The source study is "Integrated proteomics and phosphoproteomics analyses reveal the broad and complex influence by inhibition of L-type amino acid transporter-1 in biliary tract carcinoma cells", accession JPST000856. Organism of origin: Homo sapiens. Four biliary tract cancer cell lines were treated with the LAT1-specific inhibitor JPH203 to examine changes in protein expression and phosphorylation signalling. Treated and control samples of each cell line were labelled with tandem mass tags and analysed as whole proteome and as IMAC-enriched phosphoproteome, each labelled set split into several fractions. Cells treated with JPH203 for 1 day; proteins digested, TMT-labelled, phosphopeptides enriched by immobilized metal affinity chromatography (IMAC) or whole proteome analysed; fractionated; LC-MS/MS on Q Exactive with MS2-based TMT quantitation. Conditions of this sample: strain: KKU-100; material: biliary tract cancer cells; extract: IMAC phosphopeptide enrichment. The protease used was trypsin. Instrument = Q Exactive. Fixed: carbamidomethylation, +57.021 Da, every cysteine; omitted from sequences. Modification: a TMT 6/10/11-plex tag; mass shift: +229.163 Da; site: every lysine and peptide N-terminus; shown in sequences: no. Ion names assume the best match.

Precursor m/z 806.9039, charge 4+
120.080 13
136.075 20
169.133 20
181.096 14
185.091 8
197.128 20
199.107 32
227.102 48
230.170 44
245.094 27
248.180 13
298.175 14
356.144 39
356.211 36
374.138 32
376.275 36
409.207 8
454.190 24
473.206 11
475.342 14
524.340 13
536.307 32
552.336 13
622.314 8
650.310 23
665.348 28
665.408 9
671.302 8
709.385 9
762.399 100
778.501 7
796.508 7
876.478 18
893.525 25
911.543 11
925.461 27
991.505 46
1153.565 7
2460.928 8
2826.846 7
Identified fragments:
- Imm-Y, 136.075
- internal-PV-CO, 169.133
- internal-TP-H2O, 181.096
- internal-PV, 197.128
- internal-TP, 199.107
- internal-PE, 227.102
- intact tag, 230.170
- internal-PM[+15.9949], 245.094
- internal-PVT, 298.175
- internal-PEE, 356.144
- b2-H3PO4, 356.211
- internal-PM[+15.9949]E, 374.138
- y1, 376.275
- b2, 454.190
- internal-PM[+15.9949]EV, 473.206
- y2, 536.307
- b4-H3PO4, 552.336
- a4, 622.314
- b4, 650.310
- y3, 665.348
- internal-PVTPM[+15.9949]E, 671.302
- y4, 762.399
- b6-H3PO4, 778.501
- b6, 876.478
- b7-H3PO4, 893.525
- y5, 925.461
- b7, 991.505
- y7, 1153.565
Candidates, best first: {"GS[+79.9663]PVLLDPEELAPVTPM[+15.9949]EVYPECK": "strong, 90%"}
Modified residues: phosphorylation on S2 and oxidation on M17
Chemical formula: C135[13C]8H229N28[15N]2O47PS2
Monoisotopic mass: 3223.5840 Da
Mass error: +0.8 ppm
Intensity explained: 86%
Source protein: Histone-lysine N-methyltransferase 2D (KMT2D, O14686)
Location: 1150-1173
Order taken from the database: G1-S2, P3-V4, P8-M17, E18-V19